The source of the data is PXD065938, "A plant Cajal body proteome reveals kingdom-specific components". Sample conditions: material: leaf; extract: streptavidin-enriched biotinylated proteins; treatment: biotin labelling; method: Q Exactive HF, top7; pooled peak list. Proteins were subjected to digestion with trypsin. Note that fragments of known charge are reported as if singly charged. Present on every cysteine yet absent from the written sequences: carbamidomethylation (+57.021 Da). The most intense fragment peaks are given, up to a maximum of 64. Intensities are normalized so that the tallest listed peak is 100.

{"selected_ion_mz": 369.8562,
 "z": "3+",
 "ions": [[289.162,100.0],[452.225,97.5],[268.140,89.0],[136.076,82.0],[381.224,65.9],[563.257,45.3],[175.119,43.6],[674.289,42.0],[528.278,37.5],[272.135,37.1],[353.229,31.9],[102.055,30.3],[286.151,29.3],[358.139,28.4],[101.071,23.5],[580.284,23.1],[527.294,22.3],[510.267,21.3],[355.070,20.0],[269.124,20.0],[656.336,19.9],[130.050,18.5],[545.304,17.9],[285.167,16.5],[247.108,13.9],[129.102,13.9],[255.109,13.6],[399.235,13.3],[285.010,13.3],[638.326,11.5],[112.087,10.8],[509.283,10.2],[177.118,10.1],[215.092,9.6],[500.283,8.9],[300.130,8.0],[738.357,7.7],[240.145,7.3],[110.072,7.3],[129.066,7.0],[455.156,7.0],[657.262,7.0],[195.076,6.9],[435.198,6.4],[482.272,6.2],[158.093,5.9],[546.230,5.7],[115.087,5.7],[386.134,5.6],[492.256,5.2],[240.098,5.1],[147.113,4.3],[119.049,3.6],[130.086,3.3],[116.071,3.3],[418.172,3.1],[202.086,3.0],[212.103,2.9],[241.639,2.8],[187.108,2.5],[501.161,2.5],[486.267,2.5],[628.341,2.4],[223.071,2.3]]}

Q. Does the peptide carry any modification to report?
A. No reportable modification.

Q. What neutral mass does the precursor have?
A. 1106.547 Da, calculated as (m/z − 1.00728) × 3.

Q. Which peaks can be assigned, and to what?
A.
| m/z | ion |
|---|---|
| 175.12 | y1 +R |
| 289.16 | y2 +N |
| 452.23 | y3 +Y |
| 580.28 | y4 +Q |
| 286.15 | b2 +ER |
| 399.24 | b3 +I |
| 528.28 | b4 +E |
| 656.34 | b5 +Q |
| 158.09 | y1-NH3 |
| 272.14 | y2-NH3 |
| 435.20 | y3-NH3 |
| 563.26 | y4-NH3 |
| 268.14 | b2-H2O |
| 269.12 | b2-NH3 |
| 381.22 | b3-H2O |
| 510.27 | b4-H2O |
| 638.33 | b5-H2O |
| 102.06 | a1 |
| 500.28 | a4 |
| 628.34 | a5 |
| 527.29 | internal RIEQ |
| 101.07 | immonium Q |
| 112.09 | immonium R-NH3 |
| 136.08 | immonium Y |

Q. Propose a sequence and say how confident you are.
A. ERIEQYNR
Assignment confidence: 0.99

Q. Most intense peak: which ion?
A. m/z 289.162 = y2; the last 2 residues (NR), charge 1+.

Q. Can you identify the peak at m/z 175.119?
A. The peak at m/z 175.119 comes from y1, that is, the last residue (R), charge 1+.

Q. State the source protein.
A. ATP synthase subunit alpha, chloroplastic (atpA, Q3C1H4, Nicotiana sylvestris), residues 15 to 22; number of other genes with the same peptide: 1.

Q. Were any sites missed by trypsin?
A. Missed sites: 1, after R2.